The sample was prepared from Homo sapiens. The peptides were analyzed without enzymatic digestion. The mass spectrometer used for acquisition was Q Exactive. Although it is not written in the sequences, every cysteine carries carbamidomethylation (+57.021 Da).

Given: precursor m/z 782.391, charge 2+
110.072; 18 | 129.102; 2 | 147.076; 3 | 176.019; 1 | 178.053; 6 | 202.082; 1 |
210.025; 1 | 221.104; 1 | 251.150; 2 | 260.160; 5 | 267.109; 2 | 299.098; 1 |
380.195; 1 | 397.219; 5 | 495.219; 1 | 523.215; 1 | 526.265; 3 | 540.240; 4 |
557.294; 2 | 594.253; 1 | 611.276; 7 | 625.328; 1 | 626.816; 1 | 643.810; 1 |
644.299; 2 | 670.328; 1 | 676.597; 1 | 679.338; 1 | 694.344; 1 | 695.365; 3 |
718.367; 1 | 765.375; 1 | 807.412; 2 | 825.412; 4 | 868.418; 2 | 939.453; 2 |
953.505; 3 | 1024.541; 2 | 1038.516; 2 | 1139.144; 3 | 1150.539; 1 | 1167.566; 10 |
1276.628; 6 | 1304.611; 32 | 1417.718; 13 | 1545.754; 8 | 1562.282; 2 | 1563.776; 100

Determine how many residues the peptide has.
Peptide length = 14 residues.

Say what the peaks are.
147.076 (y1); 260.160 (y2); 397.219 (y3); 526.265 (y4); 625.328 (y5); 825.412 (y7); 953.505 (y8); 1024.541 (y9); 626.816 (y11²⁺); 670.328 (y12²⁺); 540.240 (b5); 611.276 (b6); 868.418 (b8); 939.453 (b9); 1038.516 (b10); 1167.566 (b11); 1304.611 (b12); 1417.718 (b13); 380.195 (y3-NH3); 679.338 (y6-NH3); 807.412 (y7-H2O); 718.367 (y13-NH3²⁺); 523.215 (b5-NH3); 594.253 (b6-NH3); 1150.539 (b11-NH3); 643.810 (b12-H2O²⁺); 644.299 (b12-NH3²⁺); 1276.628 (a12); 1563.776 (precursor); 202.082 (internal SN); 251.150 (internal HL); 267.109 (internal EH); 110.072 (immonium H)

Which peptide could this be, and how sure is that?
(pyro)-QLSNNAKEAVEHLQ
Probability: 0.99
Alternatives: nothing close